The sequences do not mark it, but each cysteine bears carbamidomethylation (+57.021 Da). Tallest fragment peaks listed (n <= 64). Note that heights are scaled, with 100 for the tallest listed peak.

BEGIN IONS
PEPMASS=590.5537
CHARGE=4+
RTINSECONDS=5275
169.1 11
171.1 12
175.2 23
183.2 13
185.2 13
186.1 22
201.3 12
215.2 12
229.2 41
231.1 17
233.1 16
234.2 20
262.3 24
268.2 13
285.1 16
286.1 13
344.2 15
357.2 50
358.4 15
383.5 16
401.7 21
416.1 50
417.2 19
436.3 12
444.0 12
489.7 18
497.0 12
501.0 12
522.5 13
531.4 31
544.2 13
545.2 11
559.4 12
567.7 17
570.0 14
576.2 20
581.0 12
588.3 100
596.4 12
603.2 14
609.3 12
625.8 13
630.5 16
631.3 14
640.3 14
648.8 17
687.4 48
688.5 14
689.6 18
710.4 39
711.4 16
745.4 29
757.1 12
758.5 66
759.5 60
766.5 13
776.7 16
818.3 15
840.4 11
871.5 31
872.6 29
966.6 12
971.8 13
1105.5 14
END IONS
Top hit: NFGQEAEVTEVGQVLAVGDGIAR
Assignment confidence: confident, 99%
PTMs: none
Elemental formula: C101H163N29O36
Calculated monoisotopic mass: 2358.1816 Da
Matched intensity: 39%
Backbone bonds with an ion: 10 of 22
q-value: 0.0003
Measured neutral mass: 2358.186 Da
Annotated peaks:
- 175.2: y1
- 229.2: y2-NH3
- 234.2: a2
- 262.3: b2
- 344.2: y7++
- 416.1: y4
- 417.2: y4 isotope
- 436.3: y9++
- 531.4: y5
- 576.2: b5
- 588.3: y6
- 687.4: y7
- 688.5: y7 isotope
- 758.5: y8
- 871.5: y9
- 1105.5: b10

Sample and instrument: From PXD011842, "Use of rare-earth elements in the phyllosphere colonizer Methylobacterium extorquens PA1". Derived from Methylorubrum extorquens PA1. Experimental condition: strain: PA1; material: bacterial cells. The protease used was trypsin. How were the spectra acquired? On Orbitrap Fusion, using HCD. Expect fragment mass errors of up to 0.5 m/z.